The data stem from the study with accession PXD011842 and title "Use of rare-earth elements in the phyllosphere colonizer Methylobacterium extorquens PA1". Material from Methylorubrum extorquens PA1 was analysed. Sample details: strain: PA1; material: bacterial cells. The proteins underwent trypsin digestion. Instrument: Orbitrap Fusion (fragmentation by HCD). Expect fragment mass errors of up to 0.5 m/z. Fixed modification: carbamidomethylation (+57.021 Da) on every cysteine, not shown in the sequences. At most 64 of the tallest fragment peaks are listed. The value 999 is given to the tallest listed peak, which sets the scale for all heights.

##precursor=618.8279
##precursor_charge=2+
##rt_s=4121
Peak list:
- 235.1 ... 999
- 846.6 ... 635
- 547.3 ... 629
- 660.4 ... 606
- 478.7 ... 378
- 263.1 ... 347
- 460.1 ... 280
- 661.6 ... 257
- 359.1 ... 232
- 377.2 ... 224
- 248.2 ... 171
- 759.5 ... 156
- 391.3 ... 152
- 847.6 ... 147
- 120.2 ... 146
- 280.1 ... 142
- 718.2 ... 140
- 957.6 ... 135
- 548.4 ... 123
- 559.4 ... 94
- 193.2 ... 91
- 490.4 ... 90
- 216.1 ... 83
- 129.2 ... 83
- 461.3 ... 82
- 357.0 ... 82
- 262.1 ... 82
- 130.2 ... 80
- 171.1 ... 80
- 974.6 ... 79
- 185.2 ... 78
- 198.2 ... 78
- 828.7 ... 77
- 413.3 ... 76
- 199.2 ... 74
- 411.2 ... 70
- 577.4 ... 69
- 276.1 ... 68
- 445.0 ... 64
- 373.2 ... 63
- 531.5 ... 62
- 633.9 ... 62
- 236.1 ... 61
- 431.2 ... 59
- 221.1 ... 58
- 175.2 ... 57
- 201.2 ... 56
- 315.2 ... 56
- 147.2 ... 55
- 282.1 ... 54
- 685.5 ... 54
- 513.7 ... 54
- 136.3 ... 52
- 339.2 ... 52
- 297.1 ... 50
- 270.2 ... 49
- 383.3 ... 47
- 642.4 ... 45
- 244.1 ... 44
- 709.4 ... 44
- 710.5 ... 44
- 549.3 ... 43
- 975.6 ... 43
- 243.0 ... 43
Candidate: DFQSVIGIETK
Match probability: 99%
PTMs: none
Matched intensity: 65%
Backbone bonds with an ion: 9 of 10
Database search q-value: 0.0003
From protein: Tryptophan synthase beta chain (trpB, B7L1H4)
Position in protein: 222-232
Organism: Methylorubrum extorquens
Measured neutral mass: 1235.641 Da
Fragment assignments: 120.2 immonium F, 147.2 y1, 235.1 a2, 248.2 y2, 263.1 b2, 359.1 y3-H2O, 373.2 b3-H2O, 377.2 y3, 391.3 b3, 460.1 b4-H2O, 490.4 y4, 547.3 y5, 548.4 y5 isotope, 577.4 b5, 642.4 y6-H2O, 660.4 y6, 661.6 y6 isotope, 759.5 y7, 846.6 y8, 847.6 y8 isotope, 957.6 y9-NH3, 974.6 y9, 975.6 y9 isotope